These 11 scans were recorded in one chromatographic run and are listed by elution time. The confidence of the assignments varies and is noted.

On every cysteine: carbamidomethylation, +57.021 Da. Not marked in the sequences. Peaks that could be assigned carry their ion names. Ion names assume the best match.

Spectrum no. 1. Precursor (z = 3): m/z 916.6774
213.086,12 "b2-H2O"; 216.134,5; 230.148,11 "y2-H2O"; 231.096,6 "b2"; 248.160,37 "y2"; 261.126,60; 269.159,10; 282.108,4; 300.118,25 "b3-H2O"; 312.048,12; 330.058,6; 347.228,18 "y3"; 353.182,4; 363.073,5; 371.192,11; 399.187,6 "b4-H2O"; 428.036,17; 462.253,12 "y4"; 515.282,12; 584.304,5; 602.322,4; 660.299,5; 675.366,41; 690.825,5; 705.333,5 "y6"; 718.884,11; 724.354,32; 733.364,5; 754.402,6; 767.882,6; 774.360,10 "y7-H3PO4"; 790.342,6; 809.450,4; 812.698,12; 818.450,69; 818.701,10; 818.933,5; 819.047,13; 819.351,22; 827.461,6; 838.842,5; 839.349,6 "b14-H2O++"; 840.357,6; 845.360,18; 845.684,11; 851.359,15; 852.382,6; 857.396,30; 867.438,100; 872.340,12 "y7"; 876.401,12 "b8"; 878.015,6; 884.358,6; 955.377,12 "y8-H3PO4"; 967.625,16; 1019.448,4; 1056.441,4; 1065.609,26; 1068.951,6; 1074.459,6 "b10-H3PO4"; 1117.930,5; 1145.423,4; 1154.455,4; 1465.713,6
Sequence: ETSVSKEDT[Phospho]DHEEKT[Phospho]S[Phospho]NEDVTK (50%); or ETSVS[Phospho]KEDTDHEEKT[Phospho]S[Phospho]NEDVTK (15%); or ETS[Phospho]VSKEDTDHEEKT[Phospho]S[Phospho]NEDVTK (10%)
The doubt is over which residue is modified.

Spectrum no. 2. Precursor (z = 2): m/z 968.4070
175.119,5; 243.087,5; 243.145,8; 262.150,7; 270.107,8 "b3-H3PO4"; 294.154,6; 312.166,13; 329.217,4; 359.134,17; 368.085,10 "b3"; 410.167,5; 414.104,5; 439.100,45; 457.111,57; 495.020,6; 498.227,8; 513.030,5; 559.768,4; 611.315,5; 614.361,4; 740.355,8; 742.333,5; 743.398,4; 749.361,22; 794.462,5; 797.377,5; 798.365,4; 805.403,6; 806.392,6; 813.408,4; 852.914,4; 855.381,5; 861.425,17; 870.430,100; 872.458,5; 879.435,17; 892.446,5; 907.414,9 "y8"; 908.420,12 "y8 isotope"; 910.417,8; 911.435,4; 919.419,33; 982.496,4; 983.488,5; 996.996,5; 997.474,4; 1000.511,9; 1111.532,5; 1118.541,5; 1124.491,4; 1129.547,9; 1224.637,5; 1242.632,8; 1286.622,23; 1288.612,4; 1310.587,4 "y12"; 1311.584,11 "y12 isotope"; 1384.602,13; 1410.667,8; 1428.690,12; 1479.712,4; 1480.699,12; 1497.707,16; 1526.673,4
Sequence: S[Phospho]EAASVSTTNPSQGEDFK picked at isotope +1 (40%)

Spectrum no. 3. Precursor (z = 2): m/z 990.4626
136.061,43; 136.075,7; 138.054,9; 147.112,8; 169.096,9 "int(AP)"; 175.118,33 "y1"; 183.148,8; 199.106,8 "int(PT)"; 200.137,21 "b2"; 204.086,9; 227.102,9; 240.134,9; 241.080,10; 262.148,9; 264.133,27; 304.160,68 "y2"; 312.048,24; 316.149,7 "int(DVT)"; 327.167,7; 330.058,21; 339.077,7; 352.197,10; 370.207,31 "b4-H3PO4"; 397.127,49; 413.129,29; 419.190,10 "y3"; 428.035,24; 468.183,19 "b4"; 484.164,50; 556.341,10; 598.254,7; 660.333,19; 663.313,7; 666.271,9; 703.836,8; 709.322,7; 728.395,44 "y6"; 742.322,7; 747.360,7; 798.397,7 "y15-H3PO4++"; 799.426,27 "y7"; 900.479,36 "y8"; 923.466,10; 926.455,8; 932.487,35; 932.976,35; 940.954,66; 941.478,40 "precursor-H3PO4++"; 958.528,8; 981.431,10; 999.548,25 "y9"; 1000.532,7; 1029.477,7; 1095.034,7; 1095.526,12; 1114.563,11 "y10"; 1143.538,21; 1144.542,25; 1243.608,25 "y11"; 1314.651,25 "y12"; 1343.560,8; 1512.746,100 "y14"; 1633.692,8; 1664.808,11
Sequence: AKST[Phospho]PTAEDVTAPLVDER (90%); or AKS[Phospho]TPTAEDVTAPLVDER (10%)
The doubt is over which residue is modified.

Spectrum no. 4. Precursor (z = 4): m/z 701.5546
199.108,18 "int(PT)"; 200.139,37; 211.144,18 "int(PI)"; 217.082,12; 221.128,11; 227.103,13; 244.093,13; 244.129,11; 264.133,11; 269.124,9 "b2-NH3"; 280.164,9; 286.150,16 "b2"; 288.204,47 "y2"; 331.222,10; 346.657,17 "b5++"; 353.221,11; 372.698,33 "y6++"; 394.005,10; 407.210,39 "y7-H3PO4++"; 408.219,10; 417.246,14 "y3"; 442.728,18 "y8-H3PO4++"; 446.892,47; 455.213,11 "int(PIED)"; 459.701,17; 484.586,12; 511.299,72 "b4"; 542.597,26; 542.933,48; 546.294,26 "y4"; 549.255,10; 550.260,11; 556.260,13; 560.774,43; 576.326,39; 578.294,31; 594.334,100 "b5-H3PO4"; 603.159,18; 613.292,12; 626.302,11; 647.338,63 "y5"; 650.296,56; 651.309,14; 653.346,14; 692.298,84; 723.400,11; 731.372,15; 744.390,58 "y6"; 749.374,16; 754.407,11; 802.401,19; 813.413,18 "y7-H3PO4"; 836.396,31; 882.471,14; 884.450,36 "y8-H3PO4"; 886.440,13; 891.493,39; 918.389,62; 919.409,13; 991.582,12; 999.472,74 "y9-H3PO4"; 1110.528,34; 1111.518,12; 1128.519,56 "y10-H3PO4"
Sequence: ERPKT[Phospho]PPSNLS[Phospho]PIEDAS[Phospho]PTEELR (70%); or ERPKT[Phospho]PPS[Phospho]NLSPIEDAS[Phospho]PTEELR (15%); or ERPKTPPS[Phospho]NLS[Phospho]PIEDAS[Phospho]PTEELR (15%)
The doubt is over which residue is modified.

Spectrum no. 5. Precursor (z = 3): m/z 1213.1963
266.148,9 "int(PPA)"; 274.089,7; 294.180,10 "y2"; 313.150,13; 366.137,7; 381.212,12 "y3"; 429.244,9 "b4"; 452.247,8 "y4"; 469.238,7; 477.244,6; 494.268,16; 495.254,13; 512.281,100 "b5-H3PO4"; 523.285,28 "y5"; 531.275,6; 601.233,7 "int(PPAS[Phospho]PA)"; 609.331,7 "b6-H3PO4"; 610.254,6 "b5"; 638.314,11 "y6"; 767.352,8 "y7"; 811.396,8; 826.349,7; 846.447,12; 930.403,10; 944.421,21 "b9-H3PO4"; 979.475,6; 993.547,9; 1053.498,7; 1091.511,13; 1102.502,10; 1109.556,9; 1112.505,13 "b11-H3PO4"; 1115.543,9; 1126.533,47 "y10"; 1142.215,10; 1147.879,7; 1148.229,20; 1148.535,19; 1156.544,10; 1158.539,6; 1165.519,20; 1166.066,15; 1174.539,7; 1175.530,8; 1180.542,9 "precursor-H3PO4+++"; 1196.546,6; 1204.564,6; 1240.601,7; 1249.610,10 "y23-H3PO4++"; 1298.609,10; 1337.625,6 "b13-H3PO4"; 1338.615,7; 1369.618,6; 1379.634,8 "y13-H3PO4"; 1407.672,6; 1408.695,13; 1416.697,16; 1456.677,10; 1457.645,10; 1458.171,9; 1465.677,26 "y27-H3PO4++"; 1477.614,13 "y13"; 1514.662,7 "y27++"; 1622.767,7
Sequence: AKTQT[Phospho]PPAS[Phospho]PAPQPTEERLPSS[Phospho]PVYEDAASFK (75%); or AKTQT[Phospho]PPAS[Phospho]PAPQPTEERLPS[Phospho]SPVYEDAASFK (10%)
The doubt is over which residue is modified.

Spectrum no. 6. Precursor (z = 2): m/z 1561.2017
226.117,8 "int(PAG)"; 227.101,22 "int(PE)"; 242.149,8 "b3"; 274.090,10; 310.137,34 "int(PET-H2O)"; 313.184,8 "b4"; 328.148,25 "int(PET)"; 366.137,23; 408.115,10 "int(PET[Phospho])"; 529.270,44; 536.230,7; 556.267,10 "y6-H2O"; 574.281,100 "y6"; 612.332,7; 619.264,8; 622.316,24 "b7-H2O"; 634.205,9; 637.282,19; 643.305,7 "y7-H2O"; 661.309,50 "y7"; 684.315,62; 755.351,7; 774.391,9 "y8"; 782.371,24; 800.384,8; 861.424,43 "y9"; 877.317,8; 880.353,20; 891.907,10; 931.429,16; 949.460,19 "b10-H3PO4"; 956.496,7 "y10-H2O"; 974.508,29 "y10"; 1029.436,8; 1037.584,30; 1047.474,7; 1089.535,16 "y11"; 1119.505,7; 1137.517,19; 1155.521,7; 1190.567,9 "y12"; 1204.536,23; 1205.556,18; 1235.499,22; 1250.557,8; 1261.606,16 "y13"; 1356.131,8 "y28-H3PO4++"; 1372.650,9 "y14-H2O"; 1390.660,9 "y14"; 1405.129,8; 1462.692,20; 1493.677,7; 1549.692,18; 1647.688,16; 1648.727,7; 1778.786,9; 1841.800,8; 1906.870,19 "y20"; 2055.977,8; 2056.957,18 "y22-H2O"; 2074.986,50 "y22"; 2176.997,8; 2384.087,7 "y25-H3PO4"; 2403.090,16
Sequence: AGLAPETPET[Phospho]PAGASETAQ[Deamidated]ATDLSLSPGGESK (90%)

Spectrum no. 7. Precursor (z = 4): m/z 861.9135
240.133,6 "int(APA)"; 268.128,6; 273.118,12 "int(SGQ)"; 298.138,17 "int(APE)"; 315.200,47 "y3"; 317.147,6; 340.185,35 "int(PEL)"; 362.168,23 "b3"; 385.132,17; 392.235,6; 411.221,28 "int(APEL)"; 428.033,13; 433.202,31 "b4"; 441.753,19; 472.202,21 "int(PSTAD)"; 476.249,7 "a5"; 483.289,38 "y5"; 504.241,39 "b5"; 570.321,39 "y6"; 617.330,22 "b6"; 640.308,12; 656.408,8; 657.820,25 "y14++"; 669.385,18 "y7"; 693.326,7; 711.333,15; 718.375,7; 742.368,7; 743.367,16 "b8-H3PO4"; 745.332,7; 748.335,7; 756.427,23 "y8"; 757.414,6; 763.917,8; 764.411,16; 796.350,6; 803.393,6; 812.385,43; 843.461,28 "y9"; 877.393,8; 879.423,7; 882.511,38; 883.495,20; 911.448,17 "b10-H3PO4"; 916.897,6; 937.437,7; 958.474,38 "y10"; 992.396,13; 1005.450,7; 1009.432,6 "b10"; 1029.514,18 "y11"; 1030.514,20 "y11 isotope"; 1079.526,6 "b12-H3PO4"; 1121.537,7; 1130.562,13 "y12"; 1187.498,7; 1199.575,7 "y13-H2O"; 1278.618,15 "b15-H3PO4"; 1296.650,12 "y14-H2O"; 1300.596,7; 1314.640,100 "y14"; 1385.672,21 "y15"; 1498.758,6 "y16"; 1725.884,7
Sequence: DVFAALGS[Phospho]PAPAAGASGQAPELAPSTADSSVSPAPAK picked at isotope +1 (99%)

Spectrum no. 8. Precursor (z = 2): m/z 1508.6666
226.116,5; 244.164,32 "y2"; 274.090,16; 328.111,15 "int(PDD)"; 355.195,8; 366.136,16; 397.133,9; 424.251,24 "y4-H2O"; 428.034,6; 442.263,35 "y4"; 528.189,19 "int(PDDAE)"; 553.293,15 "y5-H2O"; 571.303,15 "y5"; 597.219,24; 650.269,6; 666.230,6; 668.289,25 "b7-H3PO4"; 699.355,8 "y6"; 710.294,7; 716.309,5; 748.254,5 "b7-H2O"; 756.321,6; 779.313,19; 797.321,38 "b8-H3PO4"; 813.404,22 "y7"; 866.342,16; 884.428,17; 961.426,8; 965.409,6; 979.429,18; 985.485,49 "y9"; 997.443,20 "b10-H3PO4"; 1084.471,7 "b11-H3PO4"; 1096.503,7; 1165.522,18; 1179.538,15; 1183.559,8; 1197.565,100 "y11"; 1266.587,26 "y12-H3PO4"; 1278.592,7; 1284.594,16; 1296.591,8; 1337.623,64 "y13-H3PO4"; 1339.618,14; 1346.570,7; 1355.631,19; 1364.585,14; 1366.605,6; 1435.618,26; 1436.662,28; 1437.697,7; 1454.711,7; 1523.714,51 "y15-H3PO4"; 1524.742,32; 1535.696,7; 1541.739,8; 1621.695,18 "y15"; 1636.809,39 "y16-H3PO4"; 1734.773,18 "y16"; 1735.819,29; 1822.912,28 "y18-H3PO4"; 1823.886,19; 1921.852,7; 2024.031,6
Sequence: SLS[Phospho]PDDAESLSVLSVAS[Phospho]PDTANQEPTPK picked at isotope +1 (40%); or SLS[Phospho]PDDAESLSVLS[Phospho]VASPDTANQEPTPK picked at isotope +1 (35%); or S[Phospho]LSPDDAESLSVLS[Phospho]VASPDTANQEPTPK picked at isotope +1 (10%); or S[Phospho]LSPDDAESLSVLSVAS[Phospho]PDTANQEPTPK picked at isotope +1 (10%)
The doubt is over which residue is modified.

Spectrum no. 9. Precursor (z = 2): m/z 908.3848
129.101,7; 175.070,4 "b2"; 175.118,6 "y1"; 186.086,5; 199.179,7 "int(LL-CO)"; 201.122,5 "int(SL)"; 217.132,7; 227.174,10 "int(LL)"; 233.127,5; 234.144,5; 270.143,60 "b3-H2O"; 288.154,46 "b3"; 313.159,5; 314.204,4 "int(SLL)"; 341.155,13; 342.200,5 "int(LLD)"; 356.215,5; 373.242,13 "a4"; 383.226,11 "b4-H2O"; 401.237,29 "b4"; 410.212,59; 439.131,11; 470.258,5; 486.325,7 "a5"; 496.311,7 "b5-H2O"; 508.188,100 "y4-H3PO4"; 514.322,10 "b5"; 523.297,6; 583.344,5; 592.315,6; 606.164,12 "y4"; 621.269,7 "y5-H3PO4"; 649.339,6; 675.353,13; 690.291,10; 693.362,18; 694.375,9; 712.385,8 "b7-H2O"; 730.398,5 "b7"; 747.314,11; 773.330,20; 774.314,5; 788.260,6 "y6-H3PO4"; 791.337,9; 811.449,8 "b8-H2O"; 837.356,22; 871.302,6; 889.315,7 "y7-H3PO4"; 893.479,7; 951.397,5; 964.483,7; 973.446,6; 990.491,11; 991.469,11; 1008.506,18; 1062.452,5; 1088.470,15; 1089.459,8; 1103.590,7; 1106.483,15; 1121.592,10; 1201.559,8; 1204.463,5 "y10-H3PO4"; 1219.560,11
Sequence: SSLLLDTVTS[Phospho]IPS[Phospho]S[Phospho]R (80%); or SSLLLDTVT[Phospho]SIPS[Phospho]S[Phospho]R (15%)
The doubt is over which residue is modified.

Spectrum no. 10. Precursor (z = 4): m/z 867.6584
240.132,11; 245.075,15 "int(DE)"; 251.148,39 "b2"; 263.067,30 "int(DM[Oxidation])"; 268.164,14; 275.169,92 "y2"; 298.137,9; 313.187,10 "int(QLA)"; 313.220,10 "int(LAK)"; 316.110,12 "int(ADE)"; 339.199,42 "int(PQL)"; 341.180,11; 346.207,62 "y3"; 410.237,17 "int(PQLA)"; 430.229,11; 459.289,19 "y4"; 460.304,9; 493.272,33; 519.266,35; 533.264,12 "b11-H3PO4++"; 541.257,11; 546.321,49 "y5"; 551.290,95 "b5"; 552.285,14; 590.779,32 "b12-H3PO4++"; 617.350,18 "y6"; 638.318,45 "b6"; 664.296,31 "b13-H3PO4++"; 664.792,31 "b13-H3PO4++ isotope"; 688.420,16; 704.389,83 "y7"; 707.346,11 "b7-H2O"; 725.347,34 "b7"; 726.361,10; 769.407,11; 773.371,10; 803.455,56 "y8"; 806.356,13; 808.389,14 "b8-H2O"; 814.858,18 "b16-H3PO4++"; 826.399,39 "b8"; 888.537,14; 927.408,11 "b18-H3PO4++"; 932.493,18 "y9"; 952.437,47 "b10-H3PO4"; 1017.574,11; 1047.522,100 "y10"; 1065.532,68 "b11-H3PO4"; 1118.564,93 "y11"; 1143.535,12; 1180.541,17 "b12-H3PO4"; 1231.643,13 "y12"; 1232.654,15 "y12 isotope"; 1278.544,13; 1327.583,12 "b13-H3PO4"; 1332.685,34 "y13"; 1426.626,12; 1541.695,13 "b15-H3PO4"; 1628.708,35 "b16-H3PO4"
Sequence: HLSNVSSTGS[Phospho]IDM[Oxidation]VDSPQLATLADEVSASLAKQ (85%); or HLSNVSST[Phospho]GSIDM[Oxidation]VDSPQLATLADEVSASLAKQ (5%)
The doubt is over which residue is modified.
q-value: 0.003

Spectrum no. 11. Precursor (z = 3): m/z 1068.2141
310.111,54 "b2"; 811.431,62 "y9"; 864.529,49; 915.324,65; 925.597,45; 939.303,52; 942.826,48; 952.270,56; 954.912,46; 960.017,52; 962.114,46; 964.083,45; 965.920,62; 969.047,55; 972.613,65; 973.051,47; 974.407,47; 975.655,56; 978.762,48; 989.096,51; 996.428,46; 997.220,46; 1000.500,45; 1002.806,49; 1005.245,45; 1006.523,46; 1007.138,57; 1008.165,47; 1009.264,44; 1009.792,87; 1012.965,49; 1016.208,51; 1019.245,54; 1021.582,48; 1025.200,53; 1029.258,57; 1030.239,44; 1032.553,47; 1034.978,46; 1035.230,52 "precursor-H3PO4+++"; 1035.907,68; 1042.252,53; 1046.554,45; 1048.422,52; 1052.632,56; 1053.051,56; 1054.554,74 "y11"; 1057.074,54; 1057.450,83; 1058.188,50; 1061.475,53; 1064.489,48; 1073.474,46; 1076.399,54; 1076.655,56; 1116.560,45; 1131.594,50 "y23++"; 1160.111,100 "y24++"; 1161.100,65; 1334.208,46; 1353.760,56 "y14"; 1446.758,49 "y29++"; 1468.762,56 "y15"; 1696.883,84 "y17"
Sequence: KT[Phospho]PESFLGPNAALVDLDSLVSRPGPTPSGAK picked at isotope +1 (55%); or KTPES[Phospho]FLGPNAALVDLDSLVSRPGPTPSGAK picked at isotope +1 (35%)
The doubt is over which residue is modified.

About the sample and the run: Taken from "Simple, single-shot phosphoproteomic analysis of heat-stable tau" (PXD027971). Organisms in this study: Macaca mulatta and Rattus norvegicus. Conditions of this sample: material: dorsolateral prefrontal cortex; time: 25.3 years of age; age group: aged; extract: heat-stable fraction, TiO2 phosphopeptide enrichment. Proteins were digested with trypsin. The measurements were made on Q Exactive.